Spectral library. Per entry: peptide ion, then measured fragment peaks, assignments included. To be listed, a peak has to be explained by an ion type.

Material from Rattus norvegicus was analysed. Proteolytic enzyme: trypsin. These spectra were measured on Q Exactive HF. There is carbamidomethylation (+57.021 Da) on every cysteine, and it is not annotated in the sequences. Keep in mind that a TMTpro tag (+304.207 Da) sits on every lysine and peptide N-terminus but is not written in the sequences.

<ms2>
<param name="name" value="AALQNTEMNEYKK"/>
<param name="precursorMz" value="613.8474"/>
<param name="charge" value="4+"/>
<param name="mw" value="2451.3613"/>
<mz>136.076 198.087 216.098 305.215 376.252 447.289 451.320 532.378 560.373 688.432 802.475 825.956 883.622 903.523 1032.563 1046.686 1175.728 1272.745 1289.772 1420.812 1549.856 1746.924 1764.944</mz>
<intensity>12 11 8 24 21 100 58 9 96 68 22 7 25 15 8 47 25 7 49 58 26 9 10</intensity>
<assignment>"immonium Y" "internal NT-H2O" "internal NT" "tag ion" "b1" "b2" "y1" "a3" "b3" "b4" "b5" "y8^2" "y2" "b6" "b7" "y3" "y4" "y5-NH3" "y5" "y6" "y7" "y9-H2O" "y9"</assignment>
</ms2>
Est. probability: 99%

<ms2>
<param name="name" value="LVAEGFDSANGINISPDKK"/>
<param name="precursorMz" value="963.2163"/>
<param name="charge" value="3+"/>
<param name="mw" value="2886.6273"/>
<mz>120.081 285.155 305.214 390.303 418.298 451.320 517.367 588.404 689.452 717.446 774.468 883.622 893.542 921.537 998.650 1036.563 1095.701 1105.583 1123.595 1176.621 1182.734 1194.633 1295.818 1308.675 1347.686 1365.697 1409.860 1478.783 1522.947 1579.967 1592.823 1694.008 1705.908 1834.057 1852.077 2171.196 2371.277 2437.322 2453.325 2470.350 2887.635</mz>
<intensity>12 4 14 10 38 18 37 29 4 41 30 41 6 26 6 36 89 9 21 15 79 15 19 13 7 63 40 11 7 17 8 10 10 3 9 5 6 4 4 4 100</intensity>
<assignment>"immonium F" "internal NGI" "tag ion" "a1" "b1" "y1" "b2" "b3" "a4" "b4" "b5" "y2" "a6" "b6" "y3" "b7" "y4" "b8-H2O" "b8" "b9-H2O" "y5" "b9" "y6" "b10" "b11-H2O" "b11" "y7" "b12" "y8" "y9" "b13" "y10" "b14" "y12-H2O" "y12" "y15" "y17" "b18" "y18-NH3" "y18" "precursor"</assignment>
</ms2>
Est. probability: 99%